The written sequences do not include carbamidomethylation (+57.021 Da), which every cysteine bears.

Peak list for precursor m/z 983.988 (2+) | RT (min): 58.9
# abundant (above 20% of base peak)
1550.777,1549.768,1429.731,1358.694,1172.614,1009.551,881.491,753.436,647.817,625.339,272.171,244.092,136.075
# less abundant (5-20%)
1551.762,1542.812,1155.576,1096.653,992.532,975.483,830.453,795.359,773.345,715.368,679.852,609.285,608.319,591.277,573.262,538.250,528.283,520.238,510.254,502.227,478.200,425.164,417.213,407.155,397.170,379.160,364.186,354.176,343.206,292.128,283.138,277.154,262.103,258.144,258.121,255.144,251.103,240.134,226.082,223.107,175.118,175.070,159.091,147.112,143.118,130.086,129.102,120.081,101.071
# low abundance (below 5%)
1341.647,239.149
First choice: SSSYLAWYQQKPGQAPR
Reliability: secure
Other possibilities: n/a
Calculated mass: 1965.9697 Da | Bonds covered: 14 of 16 | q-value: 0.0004 | Source protein: Immunoglobulin kappa variable 3-20 (IGKV3-20, P01619) | Position in protein: 50-66 | Order not shown by the fragments: G13-Q14
Ions assigned: imm. Q = 101.071, imm. Y = 136.075, imm. W = 159.091, b2 = 175.070, y1 = 175.118, SY-CO internal = 223.107, b3-H2O = 244.092, SY internal = 251.103, y2-NH3 = 255.144, AW internal = 258.121, b3 = 262.103, y2 = 272.171, YL internal = 277.154, PGQ internal = 283.138, YQ internal = 292.128, y3 = 343.206, PGQA internal = 354.176, SYL internal = 364.186, a4 = 397.170, b4-H2O = 407.155, b4 = 425.164, a5 = 510.254, b5-H2O = 520.238, y5 = 528.283, b5 = 538.250, b6-H2O = 591.277, y6-NH3 = 608.319, b6 = 609.285, y6 = 625.339, y11^2+ = 679.852, y12^2+ = 715.368, y7 = 753.436, b7 = 795.359, y8 = 881.491, parent-NH3^2+ = 975.483, y9-NH3 = 992.532, y9 = 1009.551, y10-NH3 = 1155.576, y10 = 1172.614, y11 = 1358.694, y12 = 1429.731, y13 = 1542.812

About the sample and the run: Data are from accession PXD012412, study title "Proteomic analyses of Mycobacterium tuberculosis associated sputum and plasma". Species listed for the study: Mycobacterium tuberculosis and Homo sapiens. Experimental condition: extract: FASP tryptic digest. The digestion used trypsin. The mass spectrometer used was Q Exactive, with HCD as the fragmentation method.